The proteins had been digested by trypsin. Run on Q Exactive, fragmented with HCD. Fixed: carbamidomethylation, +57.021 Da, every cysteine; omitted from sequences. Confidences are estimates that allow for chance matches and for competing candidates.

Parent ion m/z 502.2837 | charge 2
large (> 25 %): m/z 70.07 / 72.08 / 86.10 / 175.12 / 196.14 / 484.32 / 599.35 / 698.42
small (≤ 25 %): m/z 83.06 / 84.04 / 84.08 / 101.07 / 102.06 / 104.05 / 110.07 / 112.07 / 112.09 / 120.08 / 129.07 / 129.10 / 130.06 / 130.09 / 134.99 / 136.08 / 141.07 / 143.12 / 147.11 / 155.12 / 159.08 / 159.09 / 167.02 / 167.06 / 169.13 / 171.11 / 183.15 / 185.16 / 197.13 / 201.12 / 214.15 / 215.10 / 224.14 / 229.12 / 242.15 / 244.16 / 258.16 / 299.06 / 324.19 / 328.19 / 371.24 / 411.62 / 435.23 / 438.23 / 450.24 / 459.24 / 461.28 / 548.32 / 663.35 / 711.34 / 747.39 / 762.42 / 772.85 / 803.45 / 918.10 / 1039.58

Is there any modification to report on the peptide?
Yes, list oxidation on M7.

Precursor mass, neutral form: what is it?
1002.553 Da, where the mass equals 2 times (m/z − 1.00728).

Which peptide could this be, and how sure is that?
QLVDILM(ox)R
Conf.: firm, 99%

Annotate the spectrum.
72.08: V immonium; 84.04: Q-NH3 immonium; 86.10: L/I immonium; 101.07: a1+; 104.05: M immonium; 112.09: R-NH3 immonium; 175.12: y1+; 214.15: a2+; 224.14: b2-H2O+; 242.15: b2+; 258.16: y2-CH4SO+; 324.19: b3-NH3+; 328.19: internal-LVD; 371.24: y3-CH4SO+; 435.23: y3+; 438.23: b4-H2O+; 484.32: y4-CH4SO+; 548.32: y4+; 599.35: y5-CH4SO+; 663.35: y5+; 698.42: y6-CH4SO+; 762.42: y6+

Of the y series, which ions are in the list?
y1, y3, y4, y5 and y6.

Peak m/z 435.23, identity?
m/z 435.23 represents y3+, namely the last 3 residues (LMR), charge 1+.

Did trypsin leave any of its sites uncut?
No.

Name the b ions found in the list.
b2.